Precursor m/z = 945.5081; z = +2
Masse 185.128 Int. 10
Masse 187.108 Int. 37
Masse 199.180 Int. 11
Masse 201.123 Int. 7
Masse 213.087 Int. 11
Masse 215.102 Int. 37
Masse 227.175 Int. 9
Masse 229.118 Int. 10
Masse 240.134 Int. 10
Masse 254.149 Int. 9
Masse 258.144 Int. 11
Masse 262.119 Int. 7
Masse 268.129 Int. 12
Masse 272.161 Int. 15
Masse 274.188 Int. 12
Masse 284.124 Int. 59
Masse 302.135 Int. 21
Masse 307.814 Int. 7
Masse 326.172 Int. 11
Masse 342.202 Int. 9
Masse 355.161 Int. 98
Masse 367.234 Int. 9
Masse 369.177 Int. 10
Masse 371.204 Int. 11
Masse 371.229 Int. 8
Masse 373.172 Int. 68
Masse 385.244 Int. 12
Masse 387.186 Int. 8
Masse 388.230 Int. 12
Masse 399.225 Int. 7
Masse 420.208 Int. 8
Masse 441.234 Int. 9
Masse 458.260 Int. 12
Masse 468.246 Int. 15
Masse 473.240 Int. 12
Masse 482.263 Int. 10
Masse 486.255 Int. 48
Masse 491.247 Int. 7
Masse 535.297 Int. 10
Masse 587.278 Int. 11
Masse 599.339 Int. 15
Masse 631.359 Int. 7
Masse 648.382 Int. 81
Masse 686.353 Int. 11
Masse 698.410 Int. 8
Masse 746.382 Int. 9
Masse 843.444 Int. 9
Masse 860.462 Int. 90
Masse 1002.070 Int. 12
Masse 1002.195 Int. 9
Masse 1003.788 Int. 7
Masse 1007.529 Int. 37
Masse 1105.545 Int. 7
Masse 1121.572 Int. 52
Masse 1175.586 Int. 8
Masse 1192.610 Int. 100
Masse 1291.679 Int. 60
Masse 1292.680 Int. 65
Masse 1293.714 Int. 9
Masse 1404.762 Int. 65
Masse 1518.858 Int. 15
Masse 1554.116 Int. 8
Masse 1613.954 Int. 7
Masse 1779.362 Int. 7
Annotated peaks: 274.188 y2 | 388.230 y3 | 535.297 y4 | 648.382 y5 | 860.462 y7 | 1007.529 y8 | 1121.572 y9 | 1192.610 y10 | 1291.679 y11 | 1404.762 y12 | 215.102 b2 | 302.135 b3 | 373.172 b4 | 486.255 b5 | 599.339 b6 | 698.410 b7 | 371.204 y3-NH3 | 631.359 y5-NH3 | 746.382 y6-NH3 | 1175.586 y10-NH3 | 284.124 b3-H2O | 355.161 b4-H2O | 468.246 b5-H2O | 187.108 a2 | 458.260 a5 | 185.128 int AI | 199.180 int IL-CO | 201.123 int DL-CO | 213.087 int PD | 227.175 int IL | 229.118 int DL | 240.134 int VSA-H2O | 254.149 int SAI-H2O | 258.144 int VSA | 262.119 int NF | 272.161 int SAI | 326.172 int PDL | 371.229 int VSAI | 385.244 int SAIL | 473.240 int FPDL | 587.278 int PDLFN | 686.353 int PDLFNV | 1292.680 y11 iso1
Top candidate: DVSAILVANFPDLFNVR (prob. 99%)
PTMs: none; Precursor mass error: -1.6 ppm; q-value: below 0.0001; Source protein: DNA topoisomerase 1 (topA, Q8KGB3); Location: 532-548; Taxon: Chlorobaculum tepidum

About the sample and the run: Sample: Chlorobaculum tepidum TLS. Lysis in S-TRAP buffer, TCEP/IAA, S-TRAP digestion, C18 desalting; nanoLC (C18, 45 min gradient for globules, 180 min for cells) on Orbitrap Fusion Lumos, DDA, HCD. The sample: material: whole cell lysate; time: 20 hours post incubation. The protease used was trypsin. The method of fragmentation was HCD.